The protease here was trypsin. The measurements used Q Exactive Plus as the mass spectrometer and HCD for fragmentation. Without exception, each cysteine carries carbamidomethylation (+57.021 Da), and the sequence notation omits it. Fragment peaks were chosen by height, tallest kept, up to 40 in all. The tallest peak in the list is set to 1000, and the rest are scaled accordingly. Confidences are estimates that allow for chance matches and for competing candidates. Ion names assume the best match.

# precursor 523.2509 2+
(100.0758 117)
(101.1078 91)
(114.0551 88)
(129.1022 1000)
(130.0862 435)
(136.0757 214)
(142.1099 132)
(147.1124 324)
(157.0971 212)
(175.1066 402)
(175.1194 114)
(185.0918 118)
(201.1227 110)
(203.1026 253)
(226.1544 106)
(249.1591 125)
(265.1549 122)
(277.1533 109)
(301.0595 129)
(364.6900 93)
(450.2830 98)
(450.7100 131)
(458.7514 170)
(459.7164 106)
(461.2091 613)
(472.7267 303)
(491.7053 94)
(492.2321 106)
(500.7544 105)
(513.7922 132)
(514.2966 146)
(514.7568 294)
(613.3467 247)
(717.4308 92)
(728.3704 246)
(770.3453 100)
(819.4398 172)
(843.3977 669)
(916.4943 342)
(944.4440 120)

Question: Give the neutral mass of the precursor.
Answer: 1044.487 Da = 2 × (m/z − 1.00728).

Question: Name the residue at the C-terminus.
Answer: K (lysine).

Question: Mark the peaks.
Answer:
y1 +K 147.1124
y3 +FR 450.2830
y4 +Y 613.3467
y5 +D 728.3704
y5 2+ 364.6900
y6 +D 843.3977
y7 +T 944.4440
y7 2+ 472.7267
b2 +TT 203.1026
y1-H2O 129.1022
y1-NH3 130.0862
b2-H2O 185.0918
a2 175.1066
immonium K 101.1078
immonium Y 136.0757

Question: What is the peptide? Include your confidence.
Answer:
- TTDDYFRK (high, 99%)